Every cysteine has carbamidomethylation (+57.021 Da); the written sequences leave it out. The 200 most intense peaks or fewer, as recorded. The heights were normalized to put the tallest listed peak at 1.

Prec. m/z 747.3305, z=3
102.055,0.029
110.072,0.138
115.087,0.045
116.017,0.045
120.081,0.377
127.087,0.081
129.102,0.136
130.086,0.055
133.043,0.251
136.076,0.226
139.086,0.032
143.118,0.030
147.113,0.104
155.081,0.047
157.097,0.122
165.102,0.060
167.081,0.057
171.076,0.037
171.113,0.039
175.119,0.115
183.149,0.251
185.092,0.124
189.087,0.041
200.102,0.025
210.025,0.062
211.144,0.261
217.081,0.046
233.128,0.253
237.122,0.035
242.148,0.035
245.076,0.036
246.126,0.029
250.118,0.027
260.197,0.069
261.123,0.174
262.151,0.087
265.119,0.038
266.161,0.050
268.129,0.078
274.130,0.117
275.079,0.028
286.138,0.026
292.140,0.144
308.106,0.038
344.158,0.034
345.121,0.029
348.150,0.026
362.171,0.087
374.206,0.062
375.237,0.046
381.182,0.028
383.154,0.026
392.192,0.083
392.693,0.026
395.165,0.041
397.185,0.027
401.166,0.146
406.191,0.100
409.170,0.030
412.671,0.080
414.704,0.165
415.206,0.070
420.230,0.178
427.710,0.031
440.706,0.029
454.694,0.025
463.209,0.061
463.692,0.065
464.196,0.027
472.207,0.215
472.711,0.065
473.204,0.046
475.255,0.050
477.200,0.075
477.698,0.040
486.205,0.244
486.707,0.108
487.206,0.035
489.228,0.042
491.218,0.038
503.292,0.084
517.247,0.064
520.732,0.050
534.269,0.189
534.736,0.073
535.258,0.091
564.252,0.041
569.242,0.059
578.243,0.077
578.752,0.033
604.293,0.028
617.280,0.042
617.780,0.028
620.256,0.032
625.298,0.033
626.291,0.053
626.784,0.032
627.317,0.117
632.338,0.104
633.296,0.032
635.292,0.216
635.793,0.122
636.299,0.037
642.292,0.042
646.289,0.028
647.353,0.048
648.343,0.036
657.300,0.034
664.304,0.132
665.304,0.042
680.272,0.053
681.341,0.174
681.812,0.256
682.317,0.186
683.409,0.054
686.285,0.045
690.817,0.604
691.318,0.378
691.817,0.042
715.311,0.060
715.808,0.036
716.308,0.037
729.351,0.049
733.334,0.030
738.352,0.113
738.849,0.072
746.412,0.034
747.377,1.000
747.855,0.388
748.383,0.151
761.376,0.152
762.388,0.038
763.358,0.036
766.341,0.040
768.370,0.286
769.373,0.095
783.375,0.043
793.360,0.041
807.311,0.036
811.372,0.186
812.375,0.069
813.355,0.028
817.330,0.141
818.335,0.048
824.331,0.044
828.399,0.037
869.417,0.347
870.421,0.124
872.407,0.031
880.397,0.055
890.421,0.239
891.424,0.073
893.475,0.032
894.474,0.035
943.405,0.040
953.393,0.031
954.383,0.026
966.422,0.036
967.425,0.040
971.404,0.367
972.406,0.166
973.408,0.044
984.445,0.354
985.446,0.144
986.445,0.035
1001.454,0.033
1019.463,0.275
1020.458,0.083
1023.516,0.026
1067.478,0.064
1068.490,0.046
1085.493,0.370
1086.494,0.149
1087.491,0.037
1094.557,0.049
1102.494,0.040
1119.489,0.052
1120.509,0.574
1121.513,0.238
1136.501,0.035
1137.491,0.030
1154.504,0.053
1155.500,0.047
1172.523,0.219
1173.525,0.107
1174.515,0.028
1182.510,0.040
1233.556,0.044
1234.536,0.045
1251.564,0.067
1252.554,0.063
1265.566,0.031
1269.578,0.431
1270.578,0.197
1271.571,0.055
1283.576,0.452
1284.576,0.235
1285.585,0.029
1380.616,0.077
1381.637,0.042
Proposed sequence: GPHKDEFCPSTDTSFNCLK
Reliability: 0.99
Monoisotopic mass: 2238.9674 Da | Precursor error: +1.0 ppm | Backbone bonds with an ion: 16 of 18 | Taxon: Mus musculus | Observed mass: 2238.970 Da | Stretches of unproven order: G1-P2, N16-C17
Peaks accounted for: y1 147.113 | y2 260.197 | y4 534.269 | y5 681.341 | y6 768.370 | y7 869.417 | y8 984.445 | y9 1085.493 | y10 1172.523 | y11 1269.578 | y11^2+ 635.292 | y12^2+ 715.311 | b2 155.081 | b3 292.140 | b4 420.230 | b5 535.258 | b6 664.304 | b7 811.372 | b7^2+ 406.191 | b8 971.404 | b8^2+ 486.205 | b9^2+ 534.736 | b10^2+ 578.243 | b12^2+ 686.285 | y1-H2O 129.102 | y1-NH3 130.086 | y8-NH3 967.425 | y9-H2O 1067.478 | y10-H2O 1154.504 | y11-H2O 1251.564 | y11-H2O^2+ 626.291 | y11-NH3^2+ 626.784 | b3-H2O 274.130 | b5-H2O 517.247 | b6-H2O 646.289 | b7-H2O 793.360 | b7-H2O^2+ 397.185 | b8-H2O 953.393 | b8-NH3 954.383 | b8-H2O^2+ 477.200 | b10-H2O^2+ 569.242 | b11-NH3^2+ 620.256 | a2 127.087 | a7 783.375 | a8 943.405 | internal-PS-CO 157.097 | internal-PS-H2O 167.081 | internal-ST-H2O 171.076 | internal-PS 185.092 | internal-ST 189.087 | internal-TD 217.081 | internal-DE 245.076 | internal-HK 266.161 | internal-PST-H2O 268.129 | internal-NC 275.079 | internal-PST 286.138 | internal-FC 308.106 | internal-CPS 345.121 | internal-PSTD 401.166 | imm(E) 102.055 | imm(H) 110.072 | imm(F) 120.081 | imm(C(cam)) 133.043 | b8-H2O^2+ 13C 477.698 | b8^2+ 13C 486.707 | b8^2+ 13C2 487.206 | y11^2+ 13C 635.793 | y11^2+ 13C2 636.299 | b6 13C 665.304 | y12^2+ 13C 715.808 | y12^2+ 13C2 716.308 | y6 13C 769.373 | b7 13C 812.375 | y7 13C 870.421 | b8 13C 972.406 | b8 13C2 973.408 | y8 13C 985.446 | y8 13C2 986.445 | y9-H2O 13C 1068.490 | y9 13C 1086.494 | y9 13C2 1087.491 | y10-H2O 13C 1155.500 | y10 13C 1173.525 | y11 13C 1270.578 | y11 13C2 1271.571
Another precursor seems to contribute: LPYTEEEEQLSR (2+, m/z 747.36): y1 175.119 | b2 211.144 | y2 262.151 | b3 374.206 | y3 375.237 | b4 475.255 | y4 503.292 | b5 604.293 | y5 632.338 | b6 733.334 | y6 761.376 | y7 890.421 | y8 1019.463 | b9 1119.489 | y9 1120.509 | y10 1283.576

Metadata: The sample was obtained from Mus musculus. Recorded for this sample: genotype: wild type; material: intestine; extract: integral membrane fraction (carbonate-extracted); time: adult. Proteolytic enzyme: trypsin.